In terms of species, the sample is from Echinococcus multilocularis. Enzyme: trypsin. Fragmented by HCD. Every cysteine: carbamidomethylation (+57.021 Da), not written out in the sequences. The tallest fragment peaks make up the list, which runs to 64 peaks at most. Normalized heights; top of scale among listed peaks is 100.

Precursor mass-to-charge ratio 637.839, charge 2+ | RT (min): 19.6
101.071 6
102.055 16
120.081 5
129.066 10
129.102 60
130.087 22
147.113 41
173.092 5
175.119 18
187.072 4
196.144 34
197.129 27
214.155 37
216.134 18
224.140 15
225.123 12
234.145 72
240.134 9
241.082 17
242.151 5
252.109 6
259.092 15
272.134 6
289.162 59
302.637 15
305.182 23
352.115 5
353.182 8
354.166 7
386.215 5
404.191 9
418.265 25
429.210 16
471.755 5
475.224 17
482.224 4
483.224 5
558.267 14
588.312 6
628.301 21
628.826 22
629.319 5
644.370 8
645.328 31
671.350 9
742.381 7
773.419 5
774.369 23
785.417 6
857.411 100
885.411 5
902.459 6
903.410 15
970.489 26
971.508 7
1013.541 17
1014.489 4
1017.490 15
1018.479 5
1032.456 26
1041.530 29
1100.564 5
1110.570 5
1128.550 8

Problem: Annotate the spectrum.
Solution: {"y1 +K": 147.113, "y2 +S": 234.145, "y3 +A": 305.182, "y4 +L": 418.265, "b2 +AT": 173.092, "b4 +GR": 386.215, "b6 +GD": 558.267, "b7 +I": 671.350, "b8 +A": 742.381, "b9 +D": 857.411, "b9++": 429.210, "b10 +L": 970.489, "b11 +A": 1041.530, "b12 +S": 1128.550, "y1-H2O": 129.102, "y1-NH3": 130.087, "y2-H2O": 216.134, "a11": 1013.541, "a12": 1100.564, "precursor-H2O++": 628.826, "precursor-NH3++": 629.319, "int(AD)": 187.072}

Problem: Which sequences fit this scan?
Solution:
#1 ATGRGDIADLASK (confidence 0.99)
Probable second peptide in the scan: QIEEEGLADNR (2+), giving y1 175.119, b2 242.151, y2 289.162, y3 404.191, y4 475.224, y5 588.312, y6 645.328, y7 774.369, y8 903.410, y9 1032.456